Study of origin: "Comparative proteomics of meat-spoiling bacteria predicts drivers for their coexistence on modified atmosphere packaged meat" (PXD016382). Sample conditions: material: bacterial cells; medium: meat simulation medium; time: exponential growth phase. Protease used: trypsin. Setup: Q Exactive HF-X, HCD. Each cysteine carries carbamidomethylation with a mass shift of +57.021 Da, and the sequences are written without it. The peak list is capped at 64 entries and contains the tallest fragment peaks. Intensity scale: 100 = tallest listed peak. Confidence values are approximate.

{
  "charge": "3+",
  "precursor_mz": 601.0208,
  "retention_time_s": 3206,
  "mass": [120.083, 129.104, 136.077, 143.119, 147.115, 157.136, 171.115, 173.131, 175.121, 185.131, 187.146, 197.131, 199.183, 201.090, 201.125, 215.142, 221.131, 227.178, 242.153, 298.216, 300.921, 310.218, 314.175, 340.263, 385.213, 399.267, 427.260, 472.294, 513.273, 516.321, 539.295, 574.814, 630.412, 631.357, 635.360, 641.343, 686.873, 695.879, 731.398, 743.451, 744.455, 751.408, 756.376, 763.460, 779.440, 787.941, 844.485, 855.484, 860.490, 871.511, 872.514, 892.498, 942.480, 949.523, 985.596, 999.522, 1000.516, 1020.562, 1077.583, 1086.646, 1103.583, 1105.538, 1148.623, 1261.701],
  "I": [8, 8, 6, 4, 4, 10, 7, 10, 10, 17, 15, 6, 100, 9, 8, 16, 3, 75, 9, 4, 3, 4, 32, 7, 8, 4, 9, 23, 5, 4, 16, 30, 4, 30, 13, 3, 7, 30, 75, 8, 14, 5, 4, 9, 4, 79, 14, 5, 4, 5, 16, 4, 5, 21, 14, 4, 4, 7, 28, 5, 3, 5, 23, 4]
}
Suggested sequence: ILIAEIAGAGEKYPLSR - 99%
Modifications: none
Theoretical neutral mass: 1800.0145 Da
Intensity explained: 78%
Bonds covered: 14 of 16
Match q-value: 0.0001
Measured neutral mass: 1800.041 Da
Identified fragments: {"175.121": "y(1)", "472.294": "y(4)", "635.360": "y(5)", "763.460": "y(6)", "892.498": "y(7)", "949.523": "y(8)", "1020.562": "y(9)", "1077.583": "y(10)", "539.295": "y(10)(2+)", "1148.623": "y(11)", "574.814": "y(11)(2+)", "1261.701": "y(12)", "631.357": "y(12)(2+)", "695.879": "y(13)(2+)", "731.398": "y(14)(2+)", "787.941": "y(15)(2+)", "844.485": "y(16)(2+)", "227.178": "b(2)", "340.263": "b(3)", "686.873": "y(13)-H2O(2+)", "199.183": "a(2)", "157.136": "internal IA-CO", "173.131": "internal LS-CO", "185.131": "internal IA", "201.090": "internal AE", "201.125": "internal LS", "242.153": "internal IAG", "298.216": "internal LIA", "314.175": "internal IAE", "385.213": "internal AEIA", "427.260": "internal LIAE", "136.077": "immonium Y"}